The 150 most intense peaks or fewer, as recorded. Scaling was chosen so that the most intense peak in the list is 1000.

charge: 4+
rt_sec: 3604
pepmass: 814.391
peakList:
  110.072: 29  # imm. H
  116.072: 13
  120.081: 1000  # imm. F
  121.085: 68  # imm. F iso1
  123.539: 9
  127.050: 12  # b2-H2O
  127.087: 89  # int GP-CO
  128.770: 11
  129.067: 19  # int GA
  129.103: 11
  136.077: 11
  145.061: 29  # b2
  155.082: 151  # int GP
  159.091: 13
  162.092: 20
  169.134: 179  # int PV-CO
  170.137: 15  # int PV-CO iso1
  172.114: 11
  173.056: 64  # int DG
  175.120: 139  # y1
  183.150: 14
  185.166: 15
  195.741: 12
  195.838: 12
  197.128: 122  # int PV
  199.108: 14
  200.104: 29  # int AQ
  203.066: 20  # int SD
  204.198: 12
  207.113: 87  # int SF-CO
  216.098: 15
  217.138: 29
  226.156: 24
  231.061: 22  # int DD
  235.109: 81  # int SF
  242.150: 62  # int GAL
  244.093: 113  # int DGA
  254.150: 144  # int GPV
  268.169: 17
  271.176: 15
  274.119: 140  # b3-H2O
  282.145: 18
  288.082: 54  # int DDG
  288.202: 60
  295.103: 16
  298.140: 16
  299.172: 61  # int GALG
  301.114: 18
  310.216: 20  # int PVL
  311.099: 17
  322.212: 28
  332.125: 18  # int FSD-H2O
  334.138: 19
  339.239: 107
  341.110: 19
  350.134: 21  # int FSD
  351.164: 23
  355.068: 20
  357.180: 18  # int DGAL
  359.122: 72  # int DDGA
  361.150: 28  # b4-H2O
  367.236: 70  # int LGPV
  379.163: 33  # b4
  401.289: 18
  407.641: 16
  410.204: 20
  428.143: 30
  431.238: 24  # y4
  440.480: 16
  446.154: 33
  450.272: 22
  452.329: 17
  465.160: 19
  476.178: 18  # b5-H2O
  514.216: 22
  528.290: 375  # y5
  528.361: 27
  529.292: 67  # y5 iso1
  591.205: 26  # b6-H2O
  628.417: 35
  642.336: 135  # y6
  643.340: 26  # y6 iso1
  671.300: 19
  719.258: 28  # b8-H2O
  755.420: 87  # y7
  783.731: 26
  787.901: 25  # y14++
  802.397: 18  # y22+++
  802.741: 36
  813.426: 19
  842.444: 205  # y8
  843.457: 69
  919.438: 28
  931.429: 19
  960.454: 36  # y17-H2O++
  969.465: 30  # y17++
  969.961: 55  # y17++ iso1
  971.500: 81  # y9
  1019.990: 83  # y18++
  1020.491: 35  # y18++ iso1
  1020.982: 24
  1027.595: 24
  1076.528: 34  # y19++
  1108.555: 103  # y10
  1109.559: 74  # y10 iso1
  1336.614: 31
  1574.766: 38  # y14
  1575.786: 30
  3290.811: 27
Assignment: GSFSDDGALGPVLTTFDHTLDHESLNPGAQR
Assignment confidence: 0.99
Modified residues: none; Calculated monoisotopic mass: 3253.5276 Da; Share of listed intensity explained: 78%; Protein: Hexokinase-3 (HK3, P52790); Protein's organism: Homo sapiens

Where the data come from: In terms of species, the sample is from Homo sapiens. Note that fragmentation was by HCD.